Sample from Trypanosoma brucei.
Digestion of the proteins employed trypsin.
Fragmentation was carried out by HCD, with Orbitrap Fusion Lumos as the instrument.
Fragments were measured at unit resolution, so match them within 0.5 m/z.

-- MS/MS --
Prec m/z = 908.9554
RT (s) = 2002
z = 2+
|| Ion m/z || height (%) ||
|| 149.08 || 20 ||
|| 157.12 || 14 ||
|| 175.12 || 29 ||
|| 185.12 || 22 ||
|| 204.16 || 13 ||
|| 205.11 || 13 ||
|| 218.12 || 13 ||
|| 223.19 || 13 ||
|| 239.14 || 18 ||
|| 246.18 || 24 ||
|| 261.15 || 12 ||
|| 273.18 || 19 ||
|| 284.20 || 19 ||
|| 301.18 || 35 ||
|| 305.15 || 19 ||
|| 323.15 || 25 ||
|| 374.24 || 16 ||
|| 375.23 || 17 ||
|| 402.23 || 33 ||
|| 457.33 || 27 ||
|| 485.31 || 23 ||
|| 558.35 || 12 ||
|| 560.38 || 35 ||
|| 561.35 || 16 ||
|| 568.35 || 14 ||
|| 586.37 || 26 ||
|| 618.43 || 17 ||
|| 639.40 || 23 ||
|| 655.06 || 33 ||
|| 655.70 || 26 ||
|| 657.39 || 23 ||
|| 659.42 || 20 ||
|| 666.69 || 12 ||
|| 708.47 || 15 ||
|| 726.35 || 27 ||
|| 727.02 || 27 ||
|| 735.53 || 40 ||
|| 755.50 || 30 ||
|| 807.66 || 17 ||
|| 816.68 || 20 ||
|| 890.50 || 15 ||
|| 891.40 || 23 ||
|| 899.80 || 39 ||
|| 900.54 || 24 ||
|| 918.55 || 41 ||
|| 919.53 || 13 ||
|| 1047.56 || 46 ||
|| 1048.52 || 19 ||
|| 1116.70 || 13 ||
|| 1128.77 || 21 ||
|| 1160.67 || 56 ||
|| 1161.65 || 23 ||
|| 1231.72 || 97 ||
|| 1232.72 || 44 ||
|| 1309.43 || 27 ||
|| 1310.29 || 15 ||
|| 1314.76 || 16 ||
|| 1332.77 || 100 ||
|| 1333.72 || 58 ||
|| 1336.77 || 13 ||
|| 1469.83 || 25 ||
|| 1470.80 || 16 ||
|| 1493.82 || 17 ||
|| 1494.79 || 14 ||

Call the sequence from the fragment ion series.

The precursor appears at m/z 908.9554 with charge 2+; its neutral mass is 1815.896 Da.

y series, C-terminal end first, starting from the mass of water plus a proton (19.018):
y1 175.12: +156.10 = R
y3 375.23: +200.11 = a gap, perhaps A + E, or L/I + S, or T + V
y5 618.43: +243.20 = a gap, perhaps D + K/Q, or E + N, or G + W, or R + S
y6 755.50: +137.07 = H
y7 918.55: +163.05 = Y
y8 1047.56: +129.01 = E
y9 1160.67: +113.11 = L/I
y10 1231.72: +71.05 = A
y11 1332.77: +101.05 = T
y12 1469.83: +137.06 = H
Beyond the last y ion, up to the whole peptide (MH+): 347.07 = an unread stretch

b ladder as read from the N-terminus, with a proton (1.007) as the base:
b2 185.12: +184.11 = a gap, perhaps A + L/I, or P + S
b4 485.31: +300.19 = a gap, perhaps H + Y, or N + W
b5 586.37: +101.06 = T
b6 657.39: +71.02 = A

Between the cleavages of b 185.12 and y 1469.83, by the precursor mass: 162.96 = Y

Together the steps give [gap 184.11]YHTALEYH[gap 243.20][gap 200.11]R, with each open stretch written as its mass. L = Leu or Ile.

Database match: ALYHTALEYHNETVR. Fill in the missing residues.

Gap 184.11 -> AL (184.121)
Gap 243.20 -> NE (243.086)
Gap 200.11 -> TV (200.116)
Whole peptide: calculated 1815.890 Da, measured 1815.896.

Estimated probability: 0.99
Explained peaks: 1332.77 y11 | 1231.72 y10 | 1333.72 y11 iso1 | 1160.67 y9 | 1047.56 y8 | 1232.72 y10 iso1 | 918.55 y7 | 735.53 y12^2 | 899.80 p-H2O^2 | 755.50 y6 | 175.12 y1 | 457.33 a4 | 586.37 b5 | 1469.83 y12 | 657.39 b6 | 639.40 b6-H2O | 485.31 b4 | 1161.65 y9 iso1 | 185.12 b2 | 1048.52 y8 iso1 | 618.43 y5 | 375.23 y3 | 1470.80 y12 iso1 | 1314.76 y11-H2O | 568.35 b5-H2O | 157.12 y1-H2O or a2 | 919.53 y7 iso1 | 558.35 a5